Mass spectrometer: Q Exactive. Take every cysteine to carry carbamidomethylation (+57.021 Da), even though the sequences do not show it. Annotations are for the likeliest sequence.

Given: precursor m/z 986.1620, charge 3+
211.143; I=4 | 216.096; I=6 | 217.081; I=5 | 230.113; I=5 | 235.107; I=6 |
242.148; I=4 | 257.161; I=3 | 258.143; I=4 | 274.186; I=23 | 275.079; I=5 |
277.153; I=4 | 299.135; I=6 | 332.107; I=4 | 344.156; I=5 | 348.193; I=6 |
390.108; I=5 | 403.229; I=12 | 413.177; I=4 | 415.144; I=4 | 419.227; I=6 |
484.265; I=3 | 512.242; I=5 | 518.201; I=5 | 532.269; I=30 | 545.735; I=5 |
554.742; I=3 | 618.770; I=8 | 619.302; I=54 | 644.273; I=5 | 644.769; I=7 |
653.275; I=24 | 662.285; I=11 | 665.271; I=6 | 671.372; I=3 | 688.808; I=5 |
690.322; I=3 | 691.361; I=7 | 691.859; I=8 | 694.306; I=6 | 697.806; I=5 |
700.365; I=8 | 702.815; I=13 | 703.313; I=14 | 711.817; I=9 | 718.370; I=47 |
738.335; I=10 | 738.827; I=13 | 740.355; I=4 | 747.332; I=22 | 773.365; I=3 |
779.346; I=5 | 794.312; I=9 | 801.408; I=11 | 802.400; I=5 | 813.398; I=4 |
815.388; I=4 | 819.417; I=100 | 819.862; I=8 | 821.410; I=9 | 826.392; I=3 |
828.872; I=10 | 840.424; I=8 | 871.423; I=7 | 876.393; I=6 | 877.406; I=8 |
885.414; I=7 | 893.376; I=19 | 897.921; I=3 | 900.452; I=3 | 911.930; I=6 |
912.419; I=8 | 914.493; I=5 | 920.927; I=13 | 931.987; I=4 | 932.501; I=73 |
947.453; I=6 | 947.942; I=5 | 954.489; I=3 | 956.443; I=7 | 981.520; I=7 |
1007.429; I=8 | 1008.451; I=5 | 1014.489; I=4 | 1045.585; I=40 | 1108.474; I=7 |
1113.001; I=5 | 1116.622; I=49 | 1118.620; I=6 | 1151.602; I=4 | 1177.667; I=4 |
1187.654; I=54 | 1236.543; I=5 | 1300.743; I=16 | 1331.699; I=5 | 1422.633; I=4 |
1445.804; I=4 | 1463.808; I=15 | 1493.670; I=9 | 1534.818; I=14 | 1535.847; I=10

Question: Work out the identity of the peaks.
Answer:
- 274.19: y2 +VR
- 403.23: y3 +E
- 532.27: y4 +E
- 619.30: y5 +S
- 718.37: y6 +V
- 819.42: y7 +T
- 932.50: y8 +L
- 1045.59: y9 +L
- 1116.62: y10 +A
- 1187.65: y11 +A
- 1300.74: y12 +L
- 1463.81: y13 +Y
- 1534.82: y14 +A
- 275.08: b2 +NC
- 390.11: b3 +D
- 518.20: b4 +K
- 665.27: b5 +F
- 794.31: b6 +E
- 893.38: b7 +V
- 1007.43: b8 +N
- 1108.47: b9 +T
- 554.74: b9^2+
- 1236.54: b10 +Q
- 618.77: b10^2+
- 662.29: b11^2+ +S
- 1422.63: b12 +V
- 711.82: b12^2+
- 1493.67: b13 +A
- 747.33: b13^2+
- 828.87: b14^2+ +Y
- 885.41: b15^2+ +L
- 920.93: b16^2+ +A
- 956.44: b17^2+ +A
- 257.16: y2-NH3
- 700.37: y6-H2O
- 801.41: y7-H2O
- 802.40: y7-NH3
- 914.49: y8-H2O
- 1445.80: y13-H2O
- 545.74: b9-H2O^2+
- 653.28: b11-H2O^2+
- 702.82: b12-H2O^2+
- 703.31: b12-NH3^2+
- 738.34: b13-H2O^2+
- 738.83: b13-NH3^2+
- 819.86: b14-H2O^2+
- 876.39: b15-H2O^2+
- 911.93: b16-H2O^2+
- 912.42: b16-NH3^2+
- 947.45: b17-H2O^2+
- 947.94: b17-NH3^2+
- 216.10: internal NT
- 217.08: internal SE
- 230.11: internal TQ
- 235.11: internal AY
- 258.14: internal SVA
- 277.15: internal YL
- 344.16: internal NTQ
- 348.19: internal AYL
- 419.23: internal AYLA

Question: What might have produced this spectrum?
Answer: NCDKFEVNTQSVAYLAALLTVSEEVR
Probability: 99%

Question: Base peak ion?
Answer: Ion: y7. m/z: 819.417. Corresponds to the last 7 residues (TVSEEVR), charge 1+.

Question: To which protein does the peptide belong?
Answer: Neurofibromin (NF1, P21359), residues 2425 to 2450.

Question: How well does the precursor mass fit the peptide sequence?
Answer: The mass error is -0.2 ppm, as the calculated m/z is 986.1622.